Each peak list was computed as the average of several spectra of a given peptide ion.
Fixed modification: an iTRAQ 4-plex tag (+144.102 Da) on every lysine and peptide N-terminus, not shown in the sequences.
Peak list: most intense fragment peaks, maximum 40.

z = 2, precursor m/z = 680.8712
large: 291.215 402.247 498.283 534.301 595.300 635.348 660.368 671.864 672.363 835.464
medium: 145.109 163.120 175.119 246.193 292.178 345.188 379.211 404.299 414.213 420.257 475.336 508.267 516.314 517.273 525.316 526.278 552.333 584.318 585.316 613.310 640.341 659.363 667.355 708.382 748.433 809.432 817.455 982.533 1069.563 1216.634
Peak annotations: y1 +K (291.215), y2 +E (420.257), y3 +N (534.301), y4 +T (635.348), y5 +L (748.433), y6 +S (835.464), y7 +F (982.533), y8 +S (1069.563), b1 +F (292.178), b2 +S (379.211), b3 +F (526.278), b4 +S (613.310), y2-H2O (402.247), y3-NH3 (517.273), y6-H2O (817.455), b3-H2O (508.267), b4-H2O (595.300), b5-H2O (708.382), b6-H2O (809.432), a3 (498.283), a4 (585.316), parent-H2O 2+ (671.864), parent-NH3 2+ (672.363), whole tag (145.109)
Peptide: FSFSLTNEK (99%)
PTMs: only the fixed ones
Formula: C57[13C]6H97N13[15N]2O18
Bonds covered: 8 of 8
From protein: Protein SEY1 homolog (SEY1, Q8ILT5)
Taxon: Plasmodium falciparum
Residues the ladder does not order: none

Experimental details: In terms of species, the sample is from Plasmodium falciparum. Fragmentation was done with HCD.